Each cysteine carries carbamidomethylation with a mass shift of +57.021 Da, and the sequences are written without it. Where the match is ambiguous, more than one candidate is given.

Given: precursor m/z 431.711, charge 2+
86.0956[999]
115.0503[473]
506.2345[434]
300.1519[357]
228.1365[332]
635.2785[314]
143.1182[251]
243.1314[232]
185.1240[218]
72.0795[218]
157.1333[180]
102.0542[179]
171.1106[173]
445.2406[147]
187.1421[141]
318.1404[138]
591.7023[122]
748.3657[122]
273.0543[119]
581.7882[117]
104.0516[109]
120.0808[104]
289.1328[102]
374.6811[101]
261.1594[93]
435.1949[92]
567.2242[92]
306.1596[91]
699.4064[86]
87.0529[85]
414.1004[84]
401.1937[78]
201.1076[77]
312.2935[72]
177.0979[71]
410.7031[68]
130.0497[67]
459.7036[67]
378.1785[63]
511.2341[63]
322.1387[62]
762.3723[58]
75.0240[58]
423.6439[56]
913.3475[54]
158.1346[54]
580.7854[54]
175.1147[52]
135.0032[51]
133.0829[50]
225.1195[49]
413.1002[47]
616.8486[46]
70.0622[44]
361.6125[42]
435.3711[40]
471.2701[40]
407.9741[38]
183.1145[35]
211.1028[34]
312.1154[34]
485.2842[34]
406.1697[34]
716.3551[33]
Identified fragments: y1 = 175.11, y2 = 306.16, y3 = 435.19, y4 = 506.23, y5 = 635.28, y5²⁺ = 318.14, y6 = 748.37, y6²⁺ = 374.68, b1 = 115.05, b2 = 228.14, y2-NH3 = 289.13, internal LE = 243.13, imm L/I = 86.10, imm E = 102.05, imm M = 104.05
Ranked matches: {"(carb)-ALEAEMR": "90%"}
Modified residues: carbamylation on the N-terminus; Backbone bonds with an ion: 6 of 6; Measured neutral mass: 861.407 Da; Order not fixed by the main ion series: none

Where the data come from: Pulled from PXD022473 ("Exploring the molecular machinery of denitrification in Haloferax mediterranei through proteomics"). The sample was taken from Haloferax mediterranei ATCC 33500. Sample details: strain: R-4 (ATCC 33500); material: membrane fraction (detergent micelles); genotype: wild type; treatment: anaerobic with 50 mM nitrate (denitrifying); time: 6 days anaerobic incubation; medium: 20% salt water with 0.5% yeast extract; extract: Triton X-100 solubilised membrane proteins; method: reversed-phase peptide LC, positive ESI QTOF, Auto MS/MS. Protease for the digest: trypsin. The fragments were produced by CID.